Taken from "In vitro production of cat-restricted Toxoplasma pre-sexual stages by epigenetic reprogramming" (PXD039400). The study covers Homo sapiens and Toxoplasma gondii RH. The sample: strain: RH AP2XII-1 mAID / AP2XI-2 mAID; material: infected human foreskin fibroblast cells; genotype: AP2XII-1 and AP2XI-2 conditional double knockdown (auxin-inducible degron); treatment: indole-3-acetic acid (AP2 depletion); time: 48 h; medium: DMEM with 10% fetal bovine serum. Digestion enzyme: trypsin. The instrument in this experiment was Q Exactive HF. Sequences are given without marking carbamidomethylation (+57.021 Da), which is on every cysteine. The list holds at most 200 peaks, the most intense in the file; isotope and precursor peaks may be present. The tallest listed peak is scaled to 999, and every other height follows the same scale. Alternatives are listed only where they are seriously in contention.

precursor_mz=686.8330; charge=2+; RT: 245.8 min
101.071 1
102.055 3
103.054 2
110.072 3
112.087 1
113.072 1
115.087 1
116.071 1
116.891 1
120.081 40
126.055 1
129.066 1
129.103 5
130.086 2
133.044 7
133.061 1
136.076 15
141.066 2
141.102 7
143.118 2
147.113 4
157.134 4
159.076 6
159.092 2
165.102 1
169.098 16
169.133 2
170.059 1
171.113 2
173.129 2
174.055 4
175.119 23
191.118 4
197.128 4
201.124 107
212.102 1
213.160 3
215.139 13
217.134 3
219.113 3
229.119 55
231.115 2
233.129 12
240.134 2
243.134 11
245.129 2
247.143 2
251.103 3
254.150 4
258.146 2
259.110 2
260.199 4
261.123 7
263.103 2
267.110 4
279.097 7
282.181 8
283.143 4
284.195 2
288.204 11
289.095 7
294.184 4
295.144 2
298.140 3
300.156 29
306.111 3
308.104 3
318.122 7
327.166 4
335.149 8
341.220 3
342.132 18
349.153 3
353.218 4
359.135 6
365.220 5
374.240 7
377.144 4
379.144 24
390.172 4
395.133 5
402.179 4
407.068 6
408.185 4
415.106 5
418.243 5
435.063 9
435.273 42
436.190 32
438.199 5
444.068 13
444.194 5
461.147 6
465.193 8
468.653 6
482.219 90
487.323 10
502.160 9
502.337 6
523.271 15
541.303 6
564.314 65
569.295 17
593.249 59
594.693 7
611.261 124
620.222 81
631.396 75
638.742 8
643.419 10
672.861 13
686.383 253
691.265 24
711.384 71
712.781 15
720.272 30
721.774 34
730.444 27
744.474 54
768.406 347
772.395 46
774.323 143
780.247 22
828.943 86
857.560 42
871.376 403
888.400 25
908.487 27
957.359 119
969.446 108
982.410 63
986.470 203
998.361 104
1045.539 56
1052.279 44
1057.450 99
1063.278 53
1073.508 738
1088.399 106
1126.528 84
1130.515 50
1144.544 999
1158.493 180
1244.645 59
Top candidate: DIASW(+31.99)GFEFLR
How sure: 90%
Chemical formula: C64H89N15O19
Calculated monoisotopic mass: 1371.6459 Da
Share of listed intensity explained: 49%
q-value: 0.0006
Precursor neutral mass: 1371.651 Da
Explained peaks:
imm. E: 102.055
imm. R-17: 112.087
imm. F: 120.081
internal AS-18: 141.066
internal AS: 159.076
imm. W: 159.092
y1: 175.119
a2: 201.124
b2: 229.119
y2: 288.204
b3: 300.156
internal SW(+31.99): 306.111
internal ASW(+31.99)-18: 359.135
internal ASW(+31.99): 377.144
y3-17: 418.243
y3: 435.273
y4: 564.314
y5: 711.384
y6: 768.406
y7-17: 969.446
y7: 986.470
y8: 1073.508
y9-18: 1126.528
y9: 1144.544